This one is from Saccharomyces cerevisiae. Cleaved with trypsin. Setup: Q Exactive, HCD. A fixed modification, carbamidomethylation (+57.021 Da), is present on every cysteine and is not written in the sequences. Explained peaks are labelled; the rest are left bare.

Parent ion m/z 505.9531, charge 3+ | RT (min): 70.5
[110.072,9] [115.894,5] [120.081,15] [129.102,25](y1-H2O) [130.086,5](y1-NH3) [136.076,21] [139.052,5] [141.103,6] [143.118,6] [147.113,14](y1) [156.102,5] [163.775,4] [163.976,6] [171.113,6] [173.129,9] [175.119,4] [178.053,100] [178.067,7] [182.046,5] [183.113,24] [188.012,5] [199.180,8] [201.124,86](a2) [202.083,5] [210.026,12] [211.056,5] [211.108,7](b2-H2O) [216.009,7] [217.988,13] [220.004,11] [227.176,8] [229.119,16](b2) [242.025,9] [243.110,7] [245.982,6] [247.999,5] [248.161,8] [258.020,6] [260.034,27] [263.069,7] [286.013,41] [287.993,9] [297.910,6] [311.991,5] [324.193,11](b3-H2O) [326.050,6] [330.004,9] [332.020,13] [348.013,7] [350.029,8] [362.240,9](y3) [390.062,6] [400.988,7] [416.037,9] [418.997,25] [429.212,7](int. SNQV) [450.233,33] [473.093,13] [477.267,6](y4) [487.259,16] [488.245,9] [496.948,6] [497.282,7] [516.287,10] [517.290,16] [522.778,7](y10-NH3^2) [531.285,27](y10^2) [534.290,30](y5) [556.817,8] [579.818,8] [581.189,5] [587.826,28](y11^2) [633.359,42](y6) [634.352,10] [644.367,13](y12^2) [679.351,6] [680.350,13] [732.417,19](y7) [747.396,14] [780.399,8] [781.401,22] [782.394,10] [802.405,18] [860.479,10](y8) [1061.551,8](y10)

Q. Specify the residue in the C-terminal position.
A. Lysine [K].

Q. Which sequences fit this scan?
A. EVLLSNQVVGDSKK
Estimated confidence: 99%